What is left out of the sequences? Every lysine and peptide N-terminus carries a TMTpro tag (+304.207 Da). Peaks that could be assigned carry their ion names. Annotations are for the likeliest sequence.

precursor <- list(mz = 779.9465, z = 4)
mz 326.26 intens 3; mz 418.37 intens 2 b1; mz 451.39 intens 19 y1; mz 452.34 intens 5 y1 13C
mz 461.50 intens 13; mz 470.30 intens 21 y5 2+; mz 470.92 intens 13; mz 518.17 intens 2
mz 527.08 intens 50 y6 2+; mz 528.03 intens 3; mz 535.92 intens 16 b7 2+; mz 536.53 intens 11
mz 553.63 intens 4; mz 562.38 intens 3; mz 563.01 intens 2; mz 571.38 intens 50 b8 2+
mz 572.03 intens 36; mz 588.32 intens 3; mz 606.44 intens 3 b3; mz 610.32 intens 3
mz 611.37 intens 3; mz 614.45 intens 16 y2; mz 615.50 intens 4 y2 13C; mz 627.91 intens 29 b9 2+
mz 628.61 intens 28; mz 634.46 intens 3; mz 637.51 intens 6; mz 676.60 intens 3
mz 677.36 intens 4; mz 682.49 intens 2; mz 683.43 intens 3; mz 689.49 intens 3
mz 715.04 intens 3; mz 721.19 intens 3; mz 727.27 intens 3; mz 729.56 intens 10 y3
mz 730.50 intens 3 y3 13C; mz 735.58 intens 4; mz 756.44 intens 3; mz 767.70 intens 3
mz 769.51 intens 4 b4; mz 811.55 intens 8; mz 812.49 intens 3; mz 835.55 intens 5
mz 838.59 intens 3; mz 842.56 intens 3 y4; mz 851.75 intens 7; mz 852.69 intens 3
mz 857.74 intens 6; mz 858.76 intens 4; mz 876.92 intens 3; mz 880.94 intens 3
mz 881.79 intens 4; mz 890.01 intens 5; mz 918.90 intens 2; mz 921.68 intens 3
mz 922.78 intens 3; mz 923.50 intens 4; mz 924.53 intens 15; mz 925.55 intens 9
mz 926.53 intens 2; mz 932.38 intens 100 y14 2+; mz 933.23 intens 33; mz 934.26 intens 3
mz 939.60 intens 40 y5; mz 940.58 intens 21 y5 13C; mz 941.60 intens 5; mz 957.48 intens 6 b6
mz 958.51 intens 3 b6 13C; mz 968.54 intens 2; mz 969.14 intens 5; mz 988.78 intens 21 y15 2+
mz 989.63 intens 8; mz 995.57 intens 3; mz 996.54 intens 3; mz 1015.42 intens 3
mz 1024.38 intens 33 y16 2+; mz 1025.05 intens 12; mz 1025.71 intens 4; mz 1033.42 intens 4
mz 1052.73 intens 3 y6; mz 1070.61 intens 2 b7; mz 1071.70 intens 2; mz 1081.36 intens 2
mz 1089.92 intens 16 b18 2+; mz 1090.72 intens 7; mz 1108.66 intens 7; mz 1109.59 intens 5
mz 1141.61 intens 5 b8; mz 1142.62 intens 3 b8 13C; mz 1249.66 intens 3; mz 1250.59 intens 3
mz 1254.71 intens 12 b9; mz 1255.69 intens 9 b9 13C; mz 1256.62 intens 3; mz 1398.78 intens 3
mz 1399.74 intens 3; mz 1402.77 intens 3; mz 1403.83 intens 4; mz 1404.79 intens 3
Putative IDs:
#1 ISTYSTIAIPSIEAIAELPLDYK - confident, 99%
Mass error: +0.5 ppm
Protein match: 5'-nucleotidase domain-containing protein 1 (NT5DC1, Q5TFE4)
Protein positions: 402-424
Organism: Homo sapiens
Neutral mass: 3115.757 Da
Residues the ladder does not order: S2-T3, S5-T6, P10-E17

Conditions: Organism of origin: Homo sapiens. Experimental condition: strain: HEK293T; material: cultured cells; extract: AHA-labelled newly synthesized proteins, streptavidin enrichment. Protease for the digest: trypsin. Setup: Orbitrap Fusion Lumos, CID. MS2 resolution: low (0.5 m/z tolerance).